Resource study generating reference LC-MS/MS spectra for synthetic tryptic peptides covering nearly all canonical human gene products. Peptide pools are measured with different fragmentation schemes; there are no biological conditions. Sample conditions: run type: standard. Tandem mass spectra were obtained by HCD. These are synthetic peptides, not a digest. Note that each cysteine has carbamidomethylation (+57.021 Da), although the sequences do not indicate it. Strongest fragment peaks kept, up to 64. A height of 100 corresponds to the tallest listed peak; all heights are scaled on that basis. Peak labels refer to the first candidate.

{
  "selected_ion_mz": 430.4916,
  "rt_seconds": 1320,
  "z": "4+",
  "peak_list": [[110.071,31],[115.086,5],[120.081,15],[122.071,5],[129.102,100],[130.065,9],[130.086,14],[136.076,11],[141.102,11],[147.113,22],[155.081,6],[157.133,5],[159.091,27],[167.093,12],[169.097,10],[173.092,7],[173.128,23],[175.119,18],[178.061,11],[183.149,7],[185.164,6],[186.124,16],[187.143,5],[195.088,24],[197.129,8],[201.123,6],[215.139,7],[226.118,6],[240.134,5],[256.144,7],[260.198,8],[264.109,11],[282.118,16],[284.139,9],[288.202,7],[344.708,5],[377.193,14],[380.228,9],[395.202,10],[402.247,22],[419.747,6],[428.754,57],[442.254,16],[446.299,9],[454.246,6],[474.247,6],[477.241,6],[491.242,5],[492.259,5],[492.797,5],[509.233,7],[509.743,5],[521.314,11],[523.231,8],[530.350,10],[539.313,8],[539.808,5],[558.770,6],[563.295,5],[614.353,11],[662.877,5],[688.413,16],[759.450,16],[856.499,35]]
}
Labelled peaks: 110.071 = H immonium, 141.102 = int. PA-CO, 159.091 = W immonium, 167.093 = a2, 169.097 = int. PA, 173.128 = int. SL-CO, 175.119 = y1, 186.124 = int. GK, 195.088 = b2, 201.123 = int. SL, 226.118 = int. PAG, 256.144 = int. PW-CO, 264.109 = b3-H2O, 282.118 = b3, 284.139 = int. PW, 288.202 = y2, 344.708 = y6^2, 377.193 = b4-H2O, 380.228 = y7^2, 395.202 = b4, 402.247 = y3, 419.747 = y8-H2O^2, 428.754 = y8^2, 442.254 = y12^3, 454.246 = int. LPWG, 474.247 = b5-H2O, 492.259 = b5, 492.797 = y9^2, 521.314 = y10^2, 530.350 = y4, 614.353 = y11^2, 662.877 = y12^2, 688.413 = y6, 759.450 = y7, 856.499 = y8
Putative peptide: GHSLPWGKPAGTKNIR - 99%
Modified residues: none
Formula: C77H123N25O20
Explained intensity: 61%
Backbone bonds with an ion: 13 of 15
Measured neutral mass: 1717.937 Da